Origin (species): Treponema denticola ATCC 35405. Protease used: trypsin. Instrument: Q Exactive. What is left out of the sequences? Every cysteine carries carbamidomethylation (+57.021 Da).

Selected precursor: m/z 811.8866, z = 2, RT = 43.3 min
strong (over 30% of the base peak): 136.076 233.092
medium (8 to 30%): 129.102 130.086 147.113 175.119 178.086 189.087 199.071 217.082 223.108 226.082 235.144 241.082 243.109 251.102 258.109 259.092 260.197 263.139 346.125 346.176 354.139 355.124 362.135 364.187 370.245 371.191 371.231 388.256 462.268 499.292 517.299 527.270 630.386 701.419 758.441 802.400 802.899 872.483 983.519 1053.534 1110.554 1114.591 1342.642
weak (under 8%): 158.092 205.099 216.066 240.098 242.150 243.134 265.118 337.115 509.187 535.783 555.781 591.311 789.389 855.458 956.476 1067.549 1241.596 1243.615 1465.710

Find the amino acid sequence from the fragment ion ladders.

The precursor at m/z 811.8866, charge 2+, has a neutral mass of 1621.759 Da.

y ions: C-terminus first, starting mass water plus a proton (19.018):
y1 147.113: +128.095 = K
y2 260.197: +113.084 = L/I
y3 388.256: +128.059 = Q
y4 517.299: +129.043 = E
y5 630.386: +113.087 = L/I
y6 701.419: +71.033 = A
y7 758.441: +57.022 = G
y8 872.483: +114.042 = N
y10 1114.591: +242.108 = a gap that could be E + L/I, or N + Q
Remainder from the last y ion to MH+: 508.17 = a stretch of undetermined residues

b ladder (N-terminus first), start = proton (1.007):
b2 251.102: +250.095 = a gap that could be S + Y
b4 509.187: +258.085 = a gap consistent with E + E

These singly charged ions give only part of the sequence: (250.095 Da)(258.085 Da)(242.108 Da)NGALEQLK. L is written for L/I.

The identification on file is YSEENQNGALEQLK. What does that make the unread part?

YS accounts for the 250.095 gap (calc. 250.095).
EE accounts for the 258.085 gap (calc. 258.085).
NQ accounts for the 242.108 gap (calc. 242.102).
Total: 1621.758 Da calculated, 1621.759 Da from the precursor.

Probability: 99%
Assignments: 136.08 imm. Y, 233.09 b2-H2O+, 758.44 y7+, 872.48 y8+, 223.11 a2+, 147.11 y1+, 517.30 y4+, 630.39 y5+, 129.10 y1-H2O+, 260.20 y2+, 362.14 b3-H2O+, 251.10 b2+, 243.11 internal NQ, 217.08 internal SE, 130.09 y1-NH3+, 371.23 y3-NH3+, 388.26 y3+, 371.19 internal LEQ, 983.52 y9-NH3+, 199.07 internal SE-H2O, 370.25 y3-H2O+, 346.13 internal SEE, 241.08 internal EE-H2O, 499.29 y4-H2O+, 1114.59 y10+, 258.11 internal EQ, 701.42 y6+, 259.09 internal EE, 189.09 internal SE-CO, 243.13 internal LE, 242.15 internal QL, 855.46 y8-NH3+, 509.19 b4+, 240.10 internal EQ-H2O